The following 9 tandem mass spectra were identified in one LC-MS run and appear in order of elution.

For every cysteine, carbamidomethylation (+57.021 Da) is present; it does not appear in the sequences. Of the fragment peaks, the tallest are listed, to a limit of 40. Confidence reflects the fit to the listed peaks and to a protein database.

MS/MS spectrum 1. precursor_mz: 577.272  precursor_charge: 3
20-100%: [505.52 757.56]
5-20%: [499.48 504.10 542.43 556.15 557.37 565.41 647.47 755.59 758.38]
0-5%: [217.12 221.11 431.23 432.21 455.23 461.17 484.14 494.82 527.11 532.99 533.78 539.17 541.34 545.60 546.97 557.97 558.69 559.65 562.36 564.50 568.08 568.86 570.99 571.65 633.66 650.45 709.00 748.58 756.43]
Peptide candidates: {"TDPPKTHM[+15.9949]THHPISD": "99%"}
Explained peaks: y2 221.11, y4 431.23, y12++ 709.00, y13++ 757.56, y13+++ 505.52, b2 217.12, b11++ 650.45, b13++ 755.59

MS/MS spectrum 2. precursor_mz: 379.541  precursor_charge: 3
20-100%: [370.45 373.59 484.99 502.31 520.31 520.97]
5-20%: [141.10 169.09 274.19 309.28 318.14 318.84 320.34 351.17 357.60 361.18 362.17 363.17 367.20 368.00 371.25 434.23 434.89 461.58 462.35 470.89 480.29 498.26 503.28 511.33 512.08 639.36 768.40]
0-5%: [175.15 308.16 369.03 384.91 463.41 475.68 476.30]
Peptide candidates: {"PATVEHEVVR": "99%"}
Explained peaks: y1 175.15, y2 274.19, y4 502.31, y5 639.36, y5++ 320.34, y6 768.40, y6++ 384.91, y7++ 434.23, y8++ 484.99, y9++ 520.31, b2 169.09, b5 498.26, b6++ 318.14, y9-H2O++ 511.33, b4-H2O 351.17, b5-H2O 480.29, b6-H2O++ 309.28, a2 141.10, prec-H2O+++ 373.59, y4 13C 503.28

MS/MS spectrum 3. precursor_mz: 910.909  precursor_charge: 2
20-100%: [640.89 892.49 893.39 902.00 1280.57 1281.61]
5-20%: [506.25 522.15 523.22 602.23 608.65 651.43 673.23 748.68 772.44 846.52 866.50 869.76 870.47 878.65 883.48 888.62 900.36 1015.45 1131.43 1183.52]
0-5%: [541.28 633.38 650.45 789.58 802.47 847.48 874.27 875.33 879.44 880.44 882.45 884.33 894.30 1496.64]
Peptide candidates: {"QPVSEPPADQVASDM[+15.9949]PH": "99%"}
Explained peaks: y5 602.23, y6 673.23, y7 772.44, y8 900.36, y9 1015.45, y11 1183.52, y12 1280.57, y12++ 640.89, y14 1496.64, y14++ 748.68, b5 541.28, y8-H2O 882.45, y8-NH3 883.48, b5-H2O 523.22, prec-H2O++ 902.00, y8-NH3 13C 884.33, y12 13C 1281.61

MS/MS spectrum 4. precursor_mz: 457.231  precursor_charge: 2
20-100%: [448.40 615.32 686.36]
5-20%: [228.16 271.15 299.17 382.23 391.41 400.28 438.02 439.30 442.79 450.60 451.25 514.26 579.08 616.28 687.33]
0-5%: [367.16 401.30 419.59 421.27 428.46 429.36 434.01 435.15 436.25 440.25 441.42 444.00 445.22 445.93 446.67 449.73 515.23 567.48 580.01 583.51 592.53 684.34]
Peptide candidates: {"GGLATFHGPG": "99%"}
Explained peaks: y4 367.16, y5 514.26, y6 615.32, y7 686.36, b3 228.16, b4 299.17, b5 400.28, b7 684.34, b5-H2O 382.23, a4 271.15, prec-H2O++ 448.40, b5 13C 401.30, y5 13C 515.23, y6 13C 616.28, y7 13C 687.33

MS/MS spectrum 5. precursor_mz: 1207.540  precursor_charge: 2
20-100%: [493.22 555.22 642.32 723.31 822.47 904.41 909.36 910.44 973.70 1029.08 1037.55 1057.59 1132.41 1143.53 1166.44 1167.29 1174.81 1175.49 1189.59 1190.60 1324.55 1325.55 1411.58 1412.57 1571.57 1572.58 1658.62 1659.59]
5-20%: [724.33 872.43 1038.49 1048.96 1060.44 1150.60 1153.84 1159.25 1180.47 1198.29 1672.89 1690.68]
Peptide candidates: {"IWLDNLSCSGTEQSVTECASR isolated at M+1": "90%"}
Explained peaks: y4 493.22, y6 723.31, y7 822.47, y8 909.36, y9 1037.55, y10 1166.44, y12 1324.55, y13 1411.58, y14 1571.57, y15 1658.62, y19++ 1057.59, y20++ 1150.60, b5 642.32, b15 1690.68, prec-H2O++ 1198.29, y6 13C 724.33, y8 13C 910.44, y9 13C 1038.49, y10 13C 1167.29, y12 13C 1325.55, y13 13C 1412.57, y14 13C 1572.58, y15 13C 1659.59

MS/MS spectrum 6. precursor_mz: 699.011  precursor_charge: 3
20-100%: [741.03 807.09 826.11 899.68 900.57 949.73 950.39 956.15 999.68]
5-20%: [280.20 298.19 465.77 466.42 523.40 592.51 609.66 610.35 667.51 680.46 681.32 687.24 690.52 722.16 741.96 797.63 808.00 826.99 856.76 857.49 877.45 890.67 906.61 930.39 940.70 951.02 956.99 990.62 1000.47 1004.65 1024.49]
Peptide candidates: {"PSIFGIFDGHGGETAAEYVK": "99%"}
Explained peaks: y6 680.46, y10 1024.49, y13++ 667.51, y14++ 741.03, y15++ 797.63, y16++ 826.11, y17++ 899.68, y18++ 956.15, y19++ 999.68, b3 298.19, b8 877.45, y9-NH3 950.39, y19-H2O++ 990.62, b3-H2O 280.20

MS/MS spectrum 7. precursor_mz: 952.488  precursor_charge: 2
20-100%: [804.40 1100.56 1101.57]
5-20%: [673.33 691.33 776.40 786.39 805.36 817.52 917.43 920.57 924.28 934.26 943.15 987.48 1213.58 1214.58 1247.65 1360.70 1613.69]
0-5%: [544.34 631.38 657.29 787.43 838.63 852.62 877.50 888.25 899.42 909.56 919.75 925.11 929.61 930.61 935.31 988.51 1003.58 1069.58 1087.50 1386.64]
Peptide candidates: {"SSCDLQILDAAIVEKIE": "90%"}
Explained peaks: y9 987.48, y10 1100.56, y11 1213.58, b6 691.33, b7 804.40, b8 917.43, b13 1386.64, b6-H2O 673.33, b7-H2O 786.39, b8-H2O 899.42, prec-H2O++ 943.15, b7 13C 805.36, y9 13C 988.51, y10 13C 1101.57, y11 13C 1214.58

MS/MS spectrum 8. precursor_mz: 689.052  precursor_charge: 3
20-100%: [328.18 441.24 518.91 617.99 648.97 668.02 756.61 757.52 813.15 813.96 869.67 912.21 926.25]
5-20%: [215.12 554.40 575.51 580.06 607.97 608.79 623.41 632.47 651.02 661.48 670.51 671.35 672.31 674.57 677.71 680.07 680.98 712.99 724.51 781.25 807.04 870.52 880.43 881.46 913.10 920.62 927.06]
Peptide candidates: {"DVLLLSQFIRPHGGM[+15.9949]LPR": "99%"}
Explained peaks: y8 880.43, y9++ 518.91, y10++ 575.51, y11++ 648.97, y12++ 712.99, y13++ 756.61, y14++ 813.15, y15++ 869.67, y15+++ 580.06, y16++ 926.25, y16+++ 617.99, y17+++ 651.02, b2 215.12, b3 328.18, b4 441.24, b5 554.40, b6-H2O 623.41, y8 13C 881.46

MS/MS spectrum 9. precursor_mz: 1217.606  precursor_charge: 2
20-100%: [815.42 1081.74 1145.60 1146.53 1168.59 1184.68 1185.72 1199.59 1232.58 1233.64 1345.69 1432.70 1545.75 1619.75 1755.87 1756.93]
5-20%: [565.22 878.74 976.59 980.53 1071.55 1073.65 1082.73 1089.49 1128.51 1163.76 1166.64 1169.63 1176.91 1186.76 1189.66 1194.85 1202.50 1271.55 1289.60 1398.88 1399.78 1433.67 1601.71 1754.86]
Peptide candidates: {"SWLQDCVLSLSPTNDLM[+15.9949]VIAR": "90%"}
Explained peaks: y10 1145.60, y11 1232.58, y12 1345.69, y13 1432.70, y14 1545.75, b9 1089.49, b10 1202.50, b11 1289.60, b14 1601.71, y7-H2O 815.42, y10-NH3 1128.51, b9-H2O 1071.55, b11-H2O 1271.55, y10 13C 1146.53, y11 13C 1233.64, y13 13C 1433.67

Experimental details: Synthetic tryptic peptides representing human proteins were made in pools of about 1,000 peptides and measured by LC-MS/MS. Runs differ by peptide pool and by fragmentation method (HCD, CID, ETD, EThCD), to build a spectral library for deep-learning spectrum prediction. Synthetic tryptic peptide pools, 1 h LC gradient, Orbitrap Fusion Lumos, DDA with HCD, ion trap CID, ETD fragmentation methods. Conditions of this sample: run type: standard; material: synthetic tryptic peptide pool. Fragmentation was done with CID. Fragments were measured at unit resolution, so match them within 0.5 m/z. Source: synthetic peptides.